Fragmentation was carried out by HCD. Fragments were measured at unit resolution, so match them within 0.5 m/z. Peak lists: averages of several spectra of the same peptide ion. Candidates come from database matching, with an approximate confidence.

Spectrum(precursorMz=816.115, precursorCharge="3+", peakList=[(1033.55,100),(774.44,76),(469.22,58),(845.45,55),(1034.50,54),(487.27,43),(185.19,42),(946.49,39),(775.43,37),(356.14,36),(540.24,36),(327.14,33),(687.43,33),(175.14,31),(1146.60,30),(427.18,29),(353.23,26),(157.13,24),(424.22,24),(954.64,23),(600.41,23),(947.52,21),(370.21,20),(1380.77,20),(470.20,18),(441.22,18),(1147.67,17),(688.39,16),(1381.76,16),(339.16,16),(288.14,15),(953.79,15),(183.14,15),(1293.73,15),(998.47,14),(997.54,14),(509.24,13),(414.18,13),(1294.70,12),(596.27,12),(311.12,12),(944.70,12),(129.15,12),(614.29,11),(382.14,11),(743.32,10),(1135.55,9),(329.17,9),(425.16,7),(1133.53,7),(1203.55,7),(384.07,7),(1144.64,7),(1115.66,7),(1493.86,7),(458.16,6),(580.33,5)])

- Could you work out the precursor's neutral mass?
  With 1.00728 as the proton mass, (m/z − 1.00728) × 3 = 2445.323 Da.

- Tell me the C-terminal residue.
  That is arginine (R).

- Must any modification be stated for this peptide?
  No.

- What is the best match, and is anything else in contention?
  ALAAAAAPSGATLSFLSTASSLAQLR
Certainty: almost certain

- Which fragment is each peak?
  {"a2 or y1-H2O": 157.13, "y1": 175.14, "b2": 185.19, "y2": 288.14, "b4": 327.14, "a5": 370.21, "a6": 441.22, "b6": 469.22, "y4": 487.27, "b7": 540.24, "y5": 600.41, "y6": 687.43, "y6+i": 688.39, "y7": 774.44, "y7+i": 775.43, "y8": 845.45, "y9": 946.49, "y9+i": 947.52, "y10": 1033.55, "y10+i": 1034.50, "b14-H2O": 1135.55, "y11": 1146.60, "y11+i": 1147.67, "y12": 1293.73, "y12+i": 1294.70, "y13": 1380.77, "y13+i": 1381.76, "y14": 1493.86}

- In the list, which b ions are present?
  b2, b4, b6 and b7.

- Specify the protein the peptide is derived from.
  Anthocyanidin 3-O-glucosyltransferase (BZ1, P16166), residues 34 to 59.

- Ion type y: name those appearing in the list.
  y1, y2, y4, y5, y6, y7, y8, y9, y10, y11, y12, y13 and y14.